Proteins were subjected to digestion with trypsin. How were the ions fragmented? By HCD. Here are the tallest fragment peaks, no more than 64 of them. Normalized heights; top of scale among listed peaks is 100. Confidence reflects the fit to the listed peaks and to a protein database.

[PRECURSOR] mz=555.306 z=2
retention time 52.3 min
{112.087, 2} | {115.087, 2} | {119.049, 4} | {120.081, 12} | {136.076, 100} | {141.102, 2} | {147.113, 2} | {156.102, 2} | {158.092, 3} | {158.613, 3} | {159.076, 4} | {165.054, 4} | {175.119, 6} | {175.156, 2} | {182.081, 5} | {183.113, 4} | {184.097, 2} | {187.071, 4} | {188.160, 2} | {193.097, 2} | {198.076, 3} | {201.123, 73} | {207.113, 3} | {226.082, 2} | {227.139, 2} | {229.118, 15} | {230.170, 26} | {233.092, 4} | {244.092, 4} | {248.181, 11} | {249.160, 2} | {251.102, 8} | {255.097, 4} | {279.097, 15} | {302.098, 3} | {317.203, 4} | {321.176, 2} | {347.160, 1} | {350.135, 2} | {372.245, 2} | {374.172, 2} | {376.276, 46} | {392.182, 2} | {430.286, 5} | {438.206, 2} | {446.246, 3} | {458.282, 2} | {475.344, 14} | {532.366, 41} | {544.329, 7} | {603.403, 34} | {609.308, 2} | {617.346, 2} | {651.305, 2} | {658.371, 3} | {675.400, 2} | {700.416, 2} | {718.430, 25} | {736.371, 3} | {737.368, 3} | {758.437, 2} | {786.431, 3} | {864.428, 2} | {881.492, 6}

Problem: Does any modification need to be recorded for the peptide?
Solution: Yes. To report: a TMT 6/10/11-plex tag on K8.

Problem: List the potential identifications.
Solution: DLYDAGVK(tmt) (confidence 99%)

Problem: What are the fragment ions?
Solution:
136.076  imm Y
159.076  internal DA-CO
187.071  internal DA
201.123  a2
229.118  b2
230.170  tag ion
244.092  internal DAG
251.102  internal YD-CO
279.097  internal YD
350.135  internal YDA
374.172  b3-H2O
376.276  y1
392.182  b3
475.344  y2
532.366  y3
603.403  y4
700.416  y5-H2O
718.430  y5
881.492  y6